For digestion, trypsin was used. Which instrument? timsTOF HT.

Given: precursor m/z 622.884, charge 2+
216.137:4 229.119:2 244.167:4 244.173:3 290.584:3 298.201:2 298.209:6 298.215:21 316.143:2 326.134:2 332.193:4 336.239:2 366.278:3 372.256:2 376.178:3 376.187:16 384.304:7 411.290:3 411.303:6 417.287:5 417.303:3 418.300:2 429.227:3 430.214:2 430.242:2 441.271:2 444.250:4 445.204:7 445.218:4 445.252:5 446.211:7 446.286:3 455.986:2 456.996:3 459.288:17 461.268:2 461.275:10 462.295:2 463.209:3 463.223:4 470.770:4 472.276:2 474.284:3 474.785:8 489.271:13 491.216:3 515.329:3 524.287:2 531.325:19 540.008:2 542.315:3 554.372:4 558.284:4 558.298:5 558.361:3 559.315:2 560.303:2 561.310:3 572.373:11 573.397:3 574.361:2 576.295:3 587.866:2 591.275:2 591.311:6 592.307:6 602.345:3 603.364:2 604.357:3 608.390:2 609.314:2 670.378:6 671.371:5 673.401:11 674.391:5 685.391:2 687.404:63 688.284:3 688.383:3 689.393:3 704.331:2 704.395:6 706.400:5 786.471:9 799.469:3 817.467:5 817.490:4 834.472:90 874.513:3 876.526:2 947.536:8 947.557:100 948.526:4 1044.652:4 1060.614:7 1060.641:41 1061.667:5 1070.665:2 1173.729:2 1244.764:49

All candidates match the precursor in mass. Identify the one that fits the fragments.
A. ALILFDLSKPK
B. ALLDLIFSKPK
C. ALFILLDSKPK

Candidate A, ALILFDLSKPK. Matched ions (b and y): 15 for A, 9 for B and 9 for C.

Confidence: 99%
Fragment ions: 244.167 = y2; 372.256 = y3; 459.288 = y4; 572.373 = y5; 687.404 = y6; 834.472 = y7; 947.557 = y8; 474.284 = y8++; 1060.641 = y9; 1173.729 = y10; 298.215 = b3; 411.290 = b4; 558.361 = b5; 673.401 = b6; 786.471 = b7; 554.372 = y5-H2O; 670.378 = y6-NH3; 1244.764 = prec; 229.119 = DL internal; 376.187 = LFD internal; 489.271 = ILFD internal